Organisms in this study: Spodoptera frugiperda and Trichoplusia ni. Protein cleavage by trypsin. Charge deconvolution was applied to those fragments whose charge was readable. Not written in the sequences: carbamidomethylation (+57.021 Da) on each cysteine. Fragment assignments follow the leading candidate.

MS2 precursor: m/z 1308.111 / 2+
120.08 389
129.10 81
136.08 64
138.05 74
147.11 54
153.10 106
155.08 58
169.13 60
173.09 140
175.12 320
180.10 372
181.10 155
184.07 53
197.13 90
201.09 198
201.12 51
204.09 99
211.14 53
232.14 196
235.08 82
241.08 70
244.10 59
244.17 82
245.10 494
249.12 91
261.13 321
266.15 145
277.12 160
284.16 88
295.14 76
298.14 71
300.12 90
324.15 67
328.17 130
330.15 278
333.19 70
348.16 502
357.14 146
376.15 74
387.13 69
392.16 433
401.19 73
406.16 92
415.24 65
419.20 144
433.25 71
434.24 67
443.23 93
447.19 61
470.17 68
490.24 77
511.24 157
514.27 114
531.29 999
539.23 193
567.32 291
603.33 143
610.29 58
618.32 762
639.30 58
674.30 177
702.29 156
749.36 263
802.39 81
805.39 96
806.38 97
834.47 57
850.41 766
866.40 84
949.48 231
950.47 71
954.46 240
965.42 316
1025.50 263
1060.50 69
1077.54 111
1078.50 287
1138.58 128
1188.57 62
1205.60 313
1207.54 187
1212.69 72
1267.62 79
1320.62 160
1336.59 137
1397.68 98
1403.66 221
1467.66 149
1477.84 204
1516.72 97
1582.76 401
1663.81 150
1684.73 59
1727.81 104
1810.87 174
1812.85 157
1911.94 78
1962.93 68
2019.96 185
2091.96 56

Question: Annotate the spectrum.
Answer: 175.12 -> y1 +R, 232.14 -> y2 +G, 333.19 -> y3 +T, 434.24 -> y4 +T, 531.29 -> y5 +P, 618.32 -> y6 +S, 749.36 -> y7 +M, 850.41 -> y8 +T, 949.48 -> y9 +V, 1077.54 -> y10 +Q, 1205.60 -> y11 +Q, 1320.62 -> y12 +D, 1467.66 -> y13 +M[+15.9949], 1727.81 -> y15 +FL, 261.13 -> b2 +LM[+15.9949], 348.16 -> b3 +S, 1060.50 -> y10-NH3, 1188.57 -> y11-NH3, 1403.66 -> y13-CH4SO, 1663.81 -> y15-CH4SO, 1962.93 -> y18-CH4SO, 2019.96 -> y19-CH4SO, 197.13 -> b2-CH4SO, 284.16 -> b3-CH4SO, 330.15 -> b3-H2O, 443.23 -> b4-H2O, 514.27 -> b5-H2O, 300.12 -> int PSD, 357.14 -> int GPSD, 376.15 -> int LM[+15.9949]D, 419.20 -> int M[+15.9949]SLA, 447.19 -> int PSDF, 120.08 -> imm F

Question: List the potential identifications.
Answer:
1. LM[+15.9949]SLAGPSDFLM[+15.9949]DQQVTMSPTTGR [99%]

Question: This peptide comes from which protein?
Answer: BCL2-associated athanogene 6 (LOC118268583, A0A9R0D3S9, Spodoptera frugiperda), residues 108 to 131 (other genes whose proteins hold it: 1).

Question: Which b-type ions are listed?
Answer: b2 and b3.